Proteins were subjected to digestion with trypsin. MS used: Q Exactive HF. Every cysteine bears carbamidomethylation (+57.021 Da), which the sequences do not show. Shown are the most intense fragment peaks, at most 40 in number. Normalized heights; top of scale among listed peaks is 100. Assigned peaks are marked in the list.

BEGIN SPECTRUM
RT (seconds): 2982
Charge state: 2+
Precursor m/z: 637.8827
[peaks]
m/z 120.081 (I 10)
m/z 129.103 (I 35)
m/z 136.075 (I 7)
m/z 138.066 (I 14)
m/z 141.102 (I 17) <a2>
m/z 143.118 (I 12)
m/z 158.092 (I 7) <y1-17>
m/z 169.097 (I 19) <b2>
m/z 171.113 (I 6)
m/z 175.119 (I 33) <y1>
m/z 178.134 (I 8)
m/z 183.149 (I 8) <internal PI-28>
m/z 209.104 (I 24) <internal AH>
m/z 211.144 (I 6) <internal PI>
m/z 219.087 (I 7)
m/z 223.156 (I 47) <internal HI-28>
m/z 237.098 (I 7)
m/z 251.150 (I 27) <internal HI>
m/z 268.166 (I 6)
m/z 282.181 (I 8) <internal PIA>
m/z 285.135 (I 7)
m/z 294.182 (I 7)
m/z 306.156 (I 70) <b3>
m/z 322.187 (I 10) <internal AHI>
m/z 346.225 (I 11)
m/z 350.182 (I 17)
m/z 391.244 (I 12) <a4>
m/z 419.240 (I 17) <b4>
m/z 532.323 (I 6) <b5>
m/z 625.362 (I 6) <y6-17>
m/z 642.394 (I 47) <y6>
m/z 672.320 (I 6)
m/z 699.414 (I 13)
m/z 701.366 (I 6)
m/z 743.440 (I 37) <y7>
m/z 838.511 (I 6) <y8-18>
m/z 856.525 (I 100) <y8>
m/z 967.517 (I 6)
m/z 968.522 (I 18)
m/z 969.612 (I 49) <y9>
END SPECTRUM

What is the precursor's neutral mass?
The neutral mass is 1273.751 Da, from (m/z − 1.00728) × 2.

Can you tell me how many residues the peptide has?
Its length is 12 residues.

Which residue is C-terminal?
Arginine [R].

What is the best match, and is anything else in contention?
PAHILTPIASVR, confident

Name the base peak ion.
The ion y8 gives the peak at m/z 856.525; it corresponds to the last 8 residues (LTPIASVR), charge 1+.

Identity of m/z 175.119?
m/z 175.119 represents y1, namely the last residue (R), charge 1+.